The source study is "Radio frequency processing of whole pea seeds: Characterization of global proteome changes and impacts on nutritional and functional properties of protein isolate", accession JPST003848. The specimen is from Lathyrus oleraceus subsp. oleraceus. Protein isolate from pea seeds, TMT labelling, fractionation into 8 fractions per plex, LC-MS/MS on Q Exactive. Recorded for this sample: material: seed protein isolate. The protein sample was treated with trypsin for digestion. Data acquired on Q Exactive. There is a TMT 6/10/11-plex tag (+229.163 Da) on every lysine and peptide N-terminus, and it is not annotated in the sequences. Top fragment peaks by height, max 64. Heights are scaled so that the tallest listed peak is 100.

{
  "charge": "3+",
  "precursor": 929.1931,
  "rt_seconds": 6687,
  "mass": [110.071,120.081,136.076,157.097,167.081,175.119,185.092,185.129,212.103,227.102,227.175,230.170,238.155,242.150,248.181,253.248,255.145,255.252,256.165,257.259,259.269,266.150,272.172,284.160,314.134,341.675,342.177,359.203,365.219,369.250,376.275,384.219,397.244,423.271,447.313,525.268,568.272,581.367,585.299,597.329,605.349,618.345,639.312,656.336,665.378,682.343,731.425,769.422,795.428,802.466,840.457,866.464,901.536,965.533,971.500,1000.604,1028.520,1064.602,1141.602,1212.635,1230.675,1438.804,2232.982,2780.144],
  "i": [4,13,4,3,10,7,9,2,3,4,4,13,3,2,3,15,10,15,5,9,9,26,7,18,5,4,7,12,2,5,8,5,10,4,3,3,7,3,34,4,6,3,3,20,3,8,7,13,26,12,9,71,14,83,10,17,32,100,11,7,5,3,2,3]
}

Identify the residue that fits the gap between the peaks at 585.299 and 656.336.
The interval measures 71.037 and matches alanine (A), residue mass 71.037.

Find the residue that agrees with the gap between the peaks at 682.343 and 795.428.
Difference 113.085, in line with leucine or isoleucine (L/I) (residue mass 113.084).

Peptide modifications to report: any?
The answer is yes: oxidation on M2.

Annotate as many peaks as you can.
ion	m/z
y1	175.119
y2	272.172
y3	359.203
y5	585.299
y6	656.336
y7	769.422
y8	840.457
y9	971.500
y10	1028.520
y11	1141.602
y12	1212.635
y14	1438.804
b4	682.343
b5	795.428
b6	866.464
b7	965.533
b8	1064.602
y2-NH3	255.145
y3-NH3	342.177
y5-NH3	568.272
y6-NH3	639.312
b4-CH4SO	618.345
b5-CH4SO	731.425
b6-CH4SO	802.466
b7-CH4SO	901.536
b8-CH4SO	1000.604
b10-H2O	1230.675
a3	597.329
internal-PS-CO	157.097
internal-PS-H2O	167.081
internal-PS	185.092
internal-IA	185.129
internal-PE	227.102
internal-LL	227.175
internal-GIA	242.150
internal-AIA	256.165
internal-VPS-H2O	266.150
internal-VPS	284.160
internal-PES	314.134
internal-PSVL	397.244
internal-PSVLLA	581.367
F immonium	120.081
whole tag	230.170

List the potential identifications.
TM(+15.99)FGIAVVPSVLLALGMAIAPESPR 99%

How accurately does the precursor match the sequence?
Theory gives m/z 929.1901; the error is then +3.2 ppm.

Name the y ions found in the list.
y1, y2, y3, y5, y6, y7, y8, y9, y10, y11, y12 and y14.